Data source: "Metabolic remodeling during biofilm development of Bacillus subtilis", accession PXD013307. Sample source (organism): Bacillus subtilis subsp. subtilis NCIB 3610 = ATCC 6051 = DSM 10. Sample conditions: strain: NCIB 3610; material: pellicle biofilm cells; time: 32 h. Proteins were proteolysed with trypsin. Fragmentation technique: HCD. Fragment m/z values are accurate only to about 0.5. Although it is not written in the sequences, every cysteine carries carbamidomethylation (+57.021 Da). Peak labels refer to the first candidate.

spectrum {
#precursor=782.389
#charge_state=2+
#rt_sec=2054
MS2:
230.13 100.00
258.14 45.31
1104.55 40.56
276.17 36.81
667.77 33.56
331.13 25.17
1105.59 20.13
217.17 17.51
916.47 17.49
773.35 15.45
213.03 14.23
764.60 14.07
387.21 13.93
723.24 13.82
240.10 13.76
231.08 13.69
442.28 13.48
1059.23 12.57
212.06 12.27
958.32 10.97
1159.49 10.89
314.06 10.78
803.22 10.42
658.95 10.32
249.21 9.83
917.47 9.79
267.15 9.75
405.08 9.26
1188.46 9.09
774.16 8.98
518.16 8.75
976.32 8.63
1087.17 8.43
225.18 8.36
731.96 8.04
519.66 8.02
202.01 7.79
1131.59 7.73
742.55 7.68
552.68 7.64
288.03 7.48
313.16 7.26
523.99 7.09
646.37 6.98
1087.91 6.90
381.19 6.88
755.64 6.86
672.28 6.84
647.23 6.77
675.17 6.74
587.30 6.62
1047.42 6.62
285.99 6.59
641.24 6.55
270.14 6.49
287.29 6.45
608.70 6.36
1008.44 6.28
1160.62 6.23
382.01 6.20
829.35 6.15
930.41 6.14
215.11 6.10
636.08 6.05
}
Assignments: {"202.01": "a2", "212.06": "b2-H2O", "213.03": "b2-NH3", "230.13": "b2", "258.14": "y2-H2O", "276.17": "y2", "313.16": "b3-H2O", "314.06": "b3-NH3", "331.13": "b3", "387.21": "y3-H2O", "405.08": "y3", "442.28": "b4-H2O", "518.16": "y4", "552.68": "y9^2+", "658.95": "y11-H2O^2+", "667.77": "y11^2+", "731.96": "y12^2+", "773.35": "p-H2O^2+", "916.47": "y7", "917.47": "b8", "1047.42": "y8", "1104.55": "y9", "1105.59": "y9 13C", "1131.59": "a10", "1159.49": "b10", "1160.62": "b10 13C"}
Match: TQTEGMLRELEEK
Chance of being right: 0.99
Not ruled out: n/a
Modifications: none
Chemical formula: C64H110N18O25S
Monoisotopic mass: 1562.7610 Da
Matched intensity: 61%
Bonds covered: 10 of 12
Source protein: Probable N-acetyl-alpha-D-glucosaminyl L-malate deacetylase 2 (bshB2, O31857)
Location: 185-197
Order not fixed by the main ion series: L7-R8, E12-K13